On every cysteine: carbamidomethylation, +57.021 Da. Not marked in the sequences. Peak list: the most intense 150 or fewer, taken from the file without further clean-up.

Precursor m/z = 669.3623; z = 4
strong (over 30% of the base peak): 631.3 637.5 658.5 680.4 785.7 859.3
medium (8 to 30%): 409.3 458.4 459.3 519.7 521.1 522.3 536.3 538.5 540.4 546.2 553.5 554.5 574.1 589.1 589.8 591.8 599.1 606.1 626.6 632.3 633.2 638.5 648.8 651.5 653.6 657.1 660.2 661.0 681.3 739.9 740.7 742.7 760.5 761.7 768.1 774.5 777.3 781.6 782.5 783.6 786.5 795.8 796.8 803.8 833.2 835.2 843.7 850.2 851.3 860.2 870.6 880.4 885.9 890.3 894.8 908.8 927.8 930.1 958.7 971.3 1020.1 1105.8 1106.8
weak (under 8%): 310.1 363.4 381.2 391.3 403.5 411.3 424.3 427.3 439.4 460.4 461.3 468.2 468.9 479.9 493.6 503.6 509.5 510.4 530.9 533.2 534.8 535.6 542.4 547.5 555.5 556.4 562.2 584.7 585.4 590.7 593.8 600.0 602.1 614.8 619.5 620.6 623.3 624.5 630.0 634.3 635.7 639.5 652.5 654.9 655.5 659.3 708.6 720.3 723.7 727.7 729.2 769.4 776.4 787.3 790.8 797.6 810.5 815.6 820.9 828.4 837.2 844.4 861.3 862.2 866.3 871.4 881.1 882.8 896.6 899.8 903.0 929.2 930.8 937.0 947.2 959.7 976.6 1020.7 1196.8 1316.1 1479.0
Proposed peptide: ETRLHPSDFIYPIFVVEGLEGKK 0.99
Formula: C125H192N30O35 | Mass error: +1.3 ppm | Share of listed intensity explained: 36% | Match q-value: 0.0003 | Protein match: Delta-aminolevulinic acid dehydratase (hemB, P30950) | Position in protein: 23-45 | Protein's organism: Bacillus subtilis
Fragment ions:
m/z 553.5: y10²⁺
m/z 599.1: b10²⁺
m/z 631.3: y6
m/z 632.3: y6 isotope
m/z 637.5: b5
m/z 638.5: b5 isotope
m/z 658.5: y12²⁺
m/z 680.4: b11²⁺
m/z 739.9: y13²⁺
m/z 760.5: y7
m/z 761.7: y7 isotope
m/z 785.7: b13²⁺
m/z 796.8: y14²⁺
m/z 859.3: y8 or b14²⁺
m/z 908.8: b15²⁺
m/z 927.8: y16²⁺
m/z 958.7: y9
m/z 959.7: y9 isotope
m/z 971.3: y17²⁺
m/z 1105.8: y10
m/z 1479.0: y13

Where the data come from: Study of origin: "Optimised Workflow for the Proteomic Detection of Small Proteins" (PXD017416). Biological source: Bacillus subtilis subsp. subtilis str. 168. Conditions of this sample: strain: 168 trp+; material: cells (intracellular proteins); extract: Lys-C digest; method: LTQ Orbitrap Elite, CID. Frag. method: CID. Fragment m/z values are accurate only to about 0.5.